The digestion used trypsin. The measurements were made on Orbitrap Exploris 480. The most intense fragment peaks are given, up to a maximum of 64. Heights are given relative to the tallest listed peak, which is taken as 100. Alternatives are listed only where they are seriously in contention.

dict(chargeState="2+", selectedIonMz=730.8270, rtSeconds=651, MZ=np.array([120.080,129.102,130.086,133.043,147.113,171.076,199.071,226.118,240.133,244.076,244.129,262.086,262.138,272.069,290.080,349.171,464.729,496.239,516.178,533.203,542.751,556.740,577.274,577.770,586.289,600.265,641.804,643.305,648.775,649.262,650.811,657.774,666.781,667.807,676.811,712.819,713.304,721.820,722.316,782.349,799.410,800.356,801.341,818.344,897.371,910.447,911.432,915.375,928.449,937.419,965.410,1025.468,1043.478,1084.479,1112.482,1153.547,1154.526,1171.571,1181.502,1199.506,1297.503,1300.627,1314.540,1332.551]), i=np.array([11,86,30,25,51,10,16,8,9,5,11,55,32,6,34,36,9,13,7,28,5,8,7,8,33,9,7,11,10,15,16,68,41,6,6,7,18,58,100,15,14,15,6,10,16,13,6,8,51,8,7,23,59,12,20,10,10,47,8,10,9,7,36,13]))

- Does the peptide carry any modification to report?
  Yes, specifically carbamidomethylation on C1.

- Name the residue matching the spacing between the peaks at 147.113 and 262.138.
  A residue mass of 115.027, that of aspartate (D), matches the observed gap of 115.025.

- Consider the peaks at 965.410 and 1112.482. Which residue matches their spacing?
  A difference of 147.072 is observed; it matches phenylalanine (F), residue mass 147.068.

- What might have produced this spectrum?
  C(cam)EKDERFFSDK, confident, 99%

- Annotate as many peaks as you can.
  147.113 → y1
262.138 → y2
349.171 → y3
496.239 → y4
643.305 → y5
799.410 → y6
928.449 → y7
464.729 → y7(2+)
1043.478 → y8
1171.571 → y9
586.289 → y9(2+)
1300.627 → y10
650.811 → y10(2+)
290.080 → b2
533.203 → b4
818.344 → b6
965.410 → b7
1112.482 → b8
556.740 → b8(2+)
1199.506 → b9
600.265 → b9(2+)
1314.540 → b10
657.774 → b10(2+)
129.102 → y1-H2O
130.086 → y1-NH3
244.129 → y2-H2O
910.447 → y7-H2O
911.432 → y7-NH3
1025.468 → y8-H2O
641.804 → y10-H2O(2+)
272.069 → b2-H2O
516.178 → b4-NH3
1181.502 → b9-H2O
1297.503 → b10-NH3
648.775 → b10-H2O(2+)
649.262 → b10-NH3(2+)
133.043 → a1
262.086 → a2
937.419 → a7
1084.479 → a8
721.820 → p-H2O(2+)
722.316 → p-NH3(2+)
120.080 → immonium F

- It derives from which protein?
  Kappa-casein (CSN3, P02668, Bos taurus), residues 32 to 42.

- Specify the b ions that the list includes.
  b2, b4, b6, b7, b8, b9 and b10.